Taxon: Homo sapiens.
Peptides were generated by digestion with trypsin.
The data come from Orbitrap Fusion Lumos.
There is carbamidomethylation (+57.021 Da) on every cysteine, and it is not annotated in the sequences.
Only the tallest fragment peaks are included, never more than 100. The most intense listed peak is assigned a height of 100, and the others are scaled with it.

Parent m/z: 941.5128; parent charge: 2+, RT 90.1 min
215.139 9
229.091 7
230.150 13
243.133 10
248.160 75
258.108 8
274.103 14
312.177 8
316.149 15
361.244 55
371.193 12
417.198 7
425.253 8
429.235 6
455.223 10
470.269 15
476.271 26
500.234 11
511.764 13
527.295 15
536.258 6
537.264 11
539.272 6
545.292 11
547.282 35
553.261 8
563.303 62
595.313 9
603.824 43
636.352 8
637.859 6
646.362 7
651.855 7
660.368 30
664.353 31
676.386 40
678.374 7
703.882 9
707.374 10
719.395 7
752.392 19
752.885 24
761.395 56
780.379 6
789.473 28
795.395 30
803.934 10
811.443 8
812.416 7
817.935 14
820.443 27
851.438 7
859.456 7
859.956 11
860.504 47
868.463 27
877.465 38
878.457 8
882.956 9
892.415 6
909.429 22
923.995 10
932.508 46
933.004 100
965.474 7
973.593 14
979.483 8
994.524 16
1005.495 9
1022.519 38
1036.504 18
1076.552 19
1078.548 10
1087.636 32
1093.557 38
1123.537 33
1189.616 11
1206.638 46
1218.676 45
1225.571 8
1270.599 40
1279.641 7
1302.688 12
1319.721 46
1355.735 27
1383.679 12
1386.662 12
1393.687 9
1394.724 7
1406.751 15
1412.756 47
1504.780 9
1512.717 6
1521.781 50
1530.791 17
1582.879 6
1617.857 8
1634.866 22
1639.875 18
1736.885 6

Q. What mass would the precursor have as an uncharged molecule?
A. That works out to 1881.011 Da: (m/z − 1.00728) × 2.

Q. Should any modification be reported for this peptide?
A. No.

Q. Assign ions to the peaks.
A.
  248.160 y2
  361.244 y3
  476.271 y4
  563.303 y5
  676.386 y6
  789.473 y7
  860.504 y8
  973.593 y9
  1087.636 y10
  1218.676 y11
  1355.735 y12
  678.374 y12^2+
  1412.756 y13
  1639.875 y16
  820.443 y16^2+
  877.465 y17^2+
  470.269 b5
  527.295 b6
  664.353 b7
  795.395 b8
  909.429 b9
  455.223 b9^2+
  1022.519 b10
  511.764 b10^2+
  1093.557 b11
  547.282 b11^2+
  1206.638 b12
  603.824 b12^2+
  1319.721 b13
  660.368 b13^2+
  1406.751 b14
  703.882 b14^2+
  1521.781 b15
  761.395 b15^2+
  1634.866 b16
  817.935 b16^2+
  868.463 b17^2+
  230.150 y2-H2O
  545.292 y5-H2O
  811.443 y16-H2O^2+
  1736.885 y17-NH3
  892.415 b9-NH3
  1005.495 b10-NH3
  1189.616 b12-NH3
  595.313 b12-NH3^2+
  1302.688 b13-NH3
  651.855 b13-NH3^2+
  752.392 b15-H2O^2+
  752.885 b15-NH3^2+
  1617.857 b16-NH3
  859.456 b17-H2O^2+
  859.956 b17-NH3^2+
  994.524 a10
  932.508 parent-H2O^2+
  933.004 parent-NH3^2+
  215.139 internal LT
  229.091 internal NGG
  316.149 internal LSD
  417.198 internal SDLT
  429.235 internal LLSD

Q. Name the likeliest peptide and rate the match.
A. KNGGLGHMNIALLSDLTK
Confidence: 0.99